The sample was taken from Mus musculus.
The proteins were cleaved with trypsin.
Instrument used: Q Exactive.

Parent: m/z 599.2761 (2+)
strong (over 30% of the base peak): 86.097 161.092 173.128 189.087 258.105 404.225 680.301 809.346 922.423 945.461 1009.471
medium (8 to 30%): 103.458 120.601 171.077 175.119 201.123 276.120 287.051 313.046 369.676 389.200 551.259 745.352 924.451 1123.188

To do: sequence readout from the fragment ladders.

Precursor record: m/z 599.2761 | charge 2+ | neutral mass 1196.538 Da.

Take water plus a proton (19.018) as the start and read the y series from the C-terminus:
y1 175.119: +156.101 = R
y3 404.225: +229.106 = maybe Q + T; order not shown
y4 551.259: +147.034 = M(+15.99)
y5 680.301: +129.042 = E
y6 809.346: +129.045 = E
y7 922.423: +113.077 = L/I
y8 1009.471: +87.048 = S
How far from the last y ion to MH+? 188.07 = maybe G + M, or S + T; order not shown

Start at 1.007 (a proton) and follow the b series from the N-terminus:
b2 189.087: +188.080 = maybe G + M, or S + T; order not shown
b3 276.120: +87.033 = S
b4 389.200: +113.080 = L/I

Partial sequence: <188.080>SLEEM(ox)<229.106>R. Mass does not tell L from I, so L stands for either.

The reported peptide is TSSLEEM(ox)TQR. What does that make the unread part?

TS accounts for the 188.080 gap (calc. 188.080).
TQ accounts for the 229.106 gap (calc. 229.106).
Calculated mass 1196.534 Da; observed 1196.538 Da.

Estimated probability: 0.99
Fragment assignments: {"y_1 +R": 175.12, "y_3 +TQ": 404.23, "y_4 +M(ox)": 551.26, "y_5 +E": 680.30, "y_6 +E": 809.35, "y_7 +L": 922.42, "y_8 +S": 1009.47, "b_2 +TS": 189.09, "b_3 +S": 276.12, "b_4 +L": 389.20, "y_6-CH4SO": 745.35, "y_8-CH4SO": 945.46, "b_2-H2O": 171.08, "b_3-H2O": 258.11, "a_2": 161.09, "int SL-CO": 173.13, "int SL": 201.12, "imm L/I": 86.10}